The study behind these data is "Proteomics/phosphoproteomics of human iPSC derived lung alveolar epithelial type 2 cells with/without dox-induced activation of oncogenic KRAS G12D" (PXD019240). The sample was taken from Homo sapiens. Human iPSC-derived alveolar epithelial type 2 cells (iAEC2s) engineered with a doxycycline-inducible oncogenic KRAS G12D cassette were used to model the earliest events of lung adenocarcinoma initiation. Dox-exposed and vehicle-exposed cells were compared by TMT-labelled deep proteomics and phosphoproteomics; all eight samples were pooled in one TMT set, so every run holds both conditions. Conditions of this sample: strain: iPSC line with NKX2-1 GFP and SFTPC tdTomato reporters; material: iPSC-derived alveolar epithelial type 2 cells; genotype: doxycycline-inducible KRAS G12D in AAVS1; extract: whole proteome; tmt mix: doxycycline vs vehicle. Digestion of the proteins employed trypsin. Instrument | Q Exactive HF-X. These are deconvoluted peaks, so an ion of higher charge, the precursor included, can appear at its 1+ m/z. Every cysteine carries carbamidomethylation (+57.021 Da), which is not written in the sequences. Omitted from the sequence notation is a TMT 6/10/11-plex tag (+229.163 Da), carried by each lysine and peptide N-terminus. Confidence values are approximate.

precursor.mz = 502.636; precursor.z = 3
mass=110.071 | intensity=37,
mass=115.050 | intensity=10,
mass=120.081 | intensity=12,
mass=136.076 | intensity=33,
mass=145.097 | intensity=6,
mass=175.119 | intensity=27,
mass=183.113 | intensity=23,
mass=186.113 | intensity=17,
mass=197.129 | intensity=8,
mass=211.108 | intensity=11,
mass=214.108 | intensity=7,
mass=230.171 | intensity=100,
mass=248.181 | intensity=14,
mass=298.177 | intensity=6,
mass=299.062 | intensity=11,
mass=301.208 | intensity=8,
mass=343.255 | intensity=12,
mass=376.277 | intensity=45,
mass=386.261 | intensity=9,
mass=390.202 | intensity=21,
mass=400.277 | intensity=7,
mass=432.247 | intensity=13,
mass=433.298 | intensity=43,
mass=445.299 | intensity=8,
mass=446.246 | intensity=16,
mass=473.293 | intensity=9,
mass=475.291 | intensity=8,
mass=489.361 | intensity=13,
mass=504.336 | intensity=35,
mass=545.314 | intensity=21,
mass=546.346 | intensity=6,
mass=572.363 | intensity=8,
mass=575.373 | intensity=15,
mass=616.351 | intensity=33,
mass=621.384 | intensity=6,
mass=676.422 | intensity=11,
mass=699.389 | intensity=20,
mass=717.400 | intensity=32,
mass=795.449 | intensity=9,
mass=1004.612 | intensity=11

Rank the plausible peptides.
SEVATLTAAGK
Confidence: secure, 99%

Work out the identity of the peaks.
230.171: cleaved tag; 376.277: y1; 433.298: y2; 446.246: b2; 504.336: y3; 545.314: b3; 575.373: y4; 616.351: b4; 676.422: y5; 699.389: b5-H2O; 717.400: b5

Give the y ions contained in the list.
y1, y2, y3, y4 and y5.

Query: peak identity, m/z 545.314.
m/z 545.314 = b3; the first 3 residues (SEV), charge 1+.

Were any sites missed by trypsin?
None present.

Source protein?
ATP synthase F(1) complex subunit gamma, mitochondrial (ATP5F1C, P36542), residues 116 to 126.